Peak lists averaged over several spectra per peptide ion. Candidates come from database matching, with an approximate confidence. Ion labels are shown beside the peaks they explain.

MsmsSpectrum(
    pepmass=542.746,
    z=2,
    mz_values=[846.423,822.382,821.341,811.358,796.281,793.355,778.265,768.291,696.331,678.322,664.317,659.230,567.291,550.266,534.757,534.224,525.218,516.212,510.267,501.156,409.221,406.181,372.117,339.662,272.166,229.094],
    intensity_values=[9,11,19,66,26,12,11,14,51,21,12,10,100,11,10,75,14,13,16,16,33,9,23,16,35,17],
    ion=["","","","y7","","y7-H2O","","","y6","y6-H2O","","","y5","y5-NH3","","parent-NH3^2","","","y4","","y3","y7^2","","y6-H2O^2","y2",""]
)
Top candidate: C[+57.0215]IDEGTHPR
Chance of being right: 99%
Mods: carbamidomethylation on C1
Molecular formula: C43H69N15O16S
Calculated monoisotopic mass: 1083.4767 Da
Share of listed intensity explained: 69%
Cleavages seen: 6 of 8
Stretches of unproven order: C1-I2, P8-R9

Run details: Material from Zea mays was analysed. Frag. method: CID.